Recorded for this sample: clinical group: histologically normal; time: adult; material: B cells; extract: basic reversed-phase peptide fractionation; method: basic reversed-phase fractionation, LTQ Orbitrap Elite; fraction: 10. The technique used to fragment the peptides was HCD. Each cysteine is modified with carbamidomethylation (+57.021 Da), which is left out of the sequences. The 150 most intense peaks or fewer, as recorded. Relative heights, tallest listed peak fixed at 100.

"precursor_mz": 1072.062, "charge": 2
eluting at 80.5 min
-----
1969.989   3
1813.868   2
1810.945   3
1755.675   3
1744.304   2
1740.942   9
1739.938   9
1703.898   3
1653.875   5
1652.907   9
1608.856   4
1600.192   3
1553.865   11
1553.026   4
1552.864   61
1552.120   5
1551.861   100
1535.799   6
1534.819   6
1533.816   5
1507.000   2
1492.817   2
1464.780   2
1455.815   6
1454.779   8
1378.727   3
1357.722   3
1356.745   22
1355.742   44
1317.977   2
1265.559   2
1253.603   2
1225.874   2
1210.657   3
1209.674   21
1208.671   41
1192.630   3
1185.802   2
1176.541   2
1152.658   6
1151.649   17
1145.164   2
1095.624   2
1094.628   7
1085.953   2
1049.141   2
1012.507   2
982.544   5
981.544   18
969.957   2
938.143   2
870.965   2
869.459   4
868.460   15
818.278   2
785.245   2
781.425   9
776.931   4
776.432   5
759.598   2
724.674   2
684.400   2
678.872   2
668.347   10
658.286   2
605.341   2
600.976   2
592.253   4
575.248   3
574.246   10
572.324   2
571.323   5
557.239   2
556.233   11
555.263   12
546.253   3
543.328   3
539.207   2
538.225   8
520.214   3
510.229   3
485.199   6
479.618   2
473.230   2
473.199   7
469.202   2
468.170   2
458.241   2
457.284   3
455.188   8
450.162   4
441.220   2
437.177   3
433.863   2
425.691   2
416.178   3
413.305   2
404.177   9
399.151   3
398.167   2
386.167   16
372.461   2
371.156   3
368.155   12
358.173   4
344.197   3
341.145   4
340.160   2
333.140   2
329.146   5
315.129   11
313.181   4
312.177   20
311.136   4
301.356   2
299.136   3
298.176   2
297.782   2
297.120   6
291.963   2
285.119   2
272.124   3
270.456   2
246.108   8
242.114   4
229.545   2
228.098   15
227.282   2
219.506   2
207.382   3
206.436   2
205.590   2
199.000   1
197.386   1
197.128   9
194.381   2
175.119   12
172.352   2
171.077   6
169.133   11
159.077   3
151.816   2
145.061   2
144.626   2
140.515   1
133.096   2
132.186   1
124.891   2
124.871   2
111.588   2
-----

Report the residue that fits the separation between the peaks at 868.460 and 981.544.
Measured gap 113.084 versus residue mass 113.084: a match to leucine or isoleucine (L/I).

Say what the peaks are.
y1 (175.119) | y2 (312.177) | y3 (441.220) | y4 (555.263) | y5 (668.347) | y6 (781.425) | y7 (868.460) | y8 (981.544) | y9 (1094.628) | y10 (1151.649) | y11 (1208.671) | y12 (1355.742) | y14 (1551.861) | y14^2+ (776.432) | y15 (1652.907) | y16 (1739.938) | b2 (145.061) | b3 (246.108) | b4 (333.140) | b5 (404.177) | b7 (592.253) | y14-17 (1534.819) | b3-18 (228.098) | b4-18 (315.129) | b5-18 (386.167) | b6-18 (473.199) | b7-18 (574.246) | internal GT (159.077) | internal PV-28 (169.133) | internal PV (197.128) | internal TPV (298.176) | internal PVF (344.197) | internal PVFGG (458.241) | internal PVFGGI (571.323) | y2 isotope (313.181) | internal PVFGGI isotope (572.324) | b7-18 isotope (575.248) | y14^2+ isotope (776.931) | y7 isotope (869.459) | y8 isotope (982.544) | y9 isotope (1095.624) | y10 isotope (1152.658) | y11 isotope (1209.674) | y12 isotope (1356.745) | y14 isotope (1552.864) | y14 2nd isotope (1553.865) | y16 isotope (1740.942)

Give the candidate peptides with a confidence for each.
SGTSASTPVFGGILSLINEHR (99%)

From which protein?
Tripeptidyl-peptidase 1 (TPP1, O14773), residues 472 to 492.

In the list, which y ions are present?
y1, y2, y3, y4, y5, y6, y7, y8, y9, y10, y11, y12, y14, y15 and y16.